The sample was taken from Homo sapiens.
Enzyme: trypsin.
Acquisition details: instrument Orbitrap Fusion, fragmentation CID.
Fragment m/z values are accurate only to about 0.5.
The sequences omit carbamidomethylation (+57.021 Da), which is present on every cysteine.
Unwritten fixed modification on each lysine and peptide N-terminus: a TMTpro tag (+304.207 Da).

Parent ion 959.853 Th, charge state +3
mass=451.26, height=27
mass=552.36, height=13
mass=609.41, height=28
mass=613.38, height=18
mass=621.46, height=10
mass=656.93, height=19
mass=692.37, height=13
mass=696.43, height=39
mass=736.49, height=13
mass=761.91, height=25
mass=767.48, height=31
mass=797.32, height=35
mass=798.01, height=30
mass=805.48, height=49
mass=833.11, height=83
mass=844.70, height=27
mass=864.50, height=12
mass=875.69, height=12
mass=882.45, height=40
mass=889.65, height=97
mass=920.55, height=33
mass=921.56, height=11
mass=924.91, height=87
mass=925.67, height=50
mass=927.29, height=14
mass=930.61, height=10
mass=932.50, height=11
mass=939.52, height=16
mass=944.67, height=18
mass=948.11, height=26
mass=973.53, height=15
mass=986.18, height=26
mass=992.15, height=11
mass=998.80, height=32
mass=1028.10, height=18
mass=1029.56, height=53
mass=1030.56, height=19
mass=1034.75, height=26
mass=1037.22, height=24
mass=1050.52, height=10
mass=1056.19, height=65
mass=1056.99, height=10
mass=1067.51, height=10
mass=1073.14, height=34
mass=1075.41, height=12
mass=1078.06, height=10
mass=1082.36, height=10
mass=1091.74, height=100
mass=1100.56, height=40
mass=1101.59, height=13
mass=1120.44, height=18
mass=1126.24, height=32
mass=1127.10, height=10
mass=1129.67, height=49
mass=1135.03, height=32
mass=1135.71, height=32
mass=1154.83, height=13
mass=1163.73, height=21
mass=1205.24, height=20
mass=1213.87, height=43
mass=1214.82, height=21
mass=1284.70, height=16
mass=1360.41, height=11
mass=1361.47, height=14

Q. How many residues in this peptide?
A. It has 23 residues.

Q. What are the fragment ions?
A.
m/z 451.26: y1
m/z 552.36: y2
m/z 609.41: y3
m/z 696.43: y4
m/z 767.48: y5
m/z 882.45: y6
m/z 1029.56: y7
m/z 1100.56: y8
m/z 1284.70: y10
m/z 1037.22: y18++
m/z 692.37: b4
m/z 805.48: b5
m/z 973.53: b7
m/z 613.38: b9++
m/z 656.93: b10++
m/z 761.91: b12++
m/z 797.32: b13++
m/z 833.11: b14++
m/z 889.65: b15++
m/z 924.91: b16++
m/z 998.80: b17++
m/z 1056.19: b18++
m/z 1091.74: b19++
m/z 1135.03: b20++
m/z 1163.73: b21++
m/z 864.50: y6-H2O
m/z 1028.10: y18-H2O++
m/z 1126.24: b20-H2O++
m/z 1154.83: b21-H2O++
m/z 1205.24: b22-H2O++
m/z 1213.87: y9 or b22++
m/z 1030.56: y7 M+1
m/z 1101.59: y8 M+1

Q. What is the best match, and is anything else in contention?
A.
1. AANMIPAHDSPLAALAFDASGTK	0.99